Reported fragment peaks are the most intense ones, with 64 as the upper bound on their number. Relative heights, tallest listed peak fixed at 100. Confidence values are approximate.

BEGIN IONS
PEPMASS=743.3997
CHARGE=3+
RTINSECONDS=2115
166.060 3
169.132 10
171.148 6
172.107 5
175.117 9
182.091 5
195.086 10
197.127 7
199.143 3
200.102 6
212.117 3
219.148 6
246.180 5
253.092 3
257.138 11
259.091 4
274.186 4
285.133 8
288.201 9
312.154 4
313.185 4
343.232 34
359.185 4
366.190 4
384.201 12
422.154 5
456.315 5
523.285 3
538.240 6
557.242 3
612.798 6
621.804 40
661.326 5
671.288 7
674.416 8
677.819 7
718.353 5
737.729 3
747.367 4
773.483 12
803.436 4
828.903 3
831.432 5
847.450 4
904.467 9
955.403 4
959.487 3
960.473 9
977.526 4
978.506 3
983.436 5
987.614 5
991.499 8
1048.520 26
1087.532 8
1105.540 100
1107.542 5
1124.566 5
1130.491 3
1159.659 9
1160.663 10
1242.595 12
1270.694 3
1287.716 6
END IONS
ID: QALLDHGIEFKEEYVIPVK
Probability correct: 0.90
Calculated mass: 2227.1889 Da
Precursor error: -5.2 ppm
Intensity explained: 22%
Bond coverage: 6 of 18
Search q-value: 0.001
Protein match: Transcriptional regulator, LacI family (Fjoh_4257, A5FBZ8)
Protein's organism: Flavobacterium johnsoniae
Fragment ions:
a2+	172.107
b2-H2O+	182.091
b2+	200.102
y2+	246.180
b3+	313.185
y3+	343.232
b7-H2O++	359.185
int. EEY	422.154
y4+	456.315
b5-H2O+	523.285
b6-NH3+	661.326
b7-NH3+	718.353
p-NH3+++	737.729
b13-NH3++	747.367
b8-NH3+	831.432
b9-H2O+	959.487
b9-NH3+	960.473
b10-NH3+	1107.542
b10+	1124.566

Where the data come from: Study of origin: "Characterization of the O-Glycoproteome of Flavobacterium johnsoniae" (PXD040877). The biological source of the sample is Flavobacterium johnsoniae UW101. Conditions of this sample: strain: UW101; material: soluble fraction; extract: SDS-PAGE gel bands, trypsin digest. The proteins were cleaved with trypsin. These spectra were measured on Orbitrap Fusion Lumos.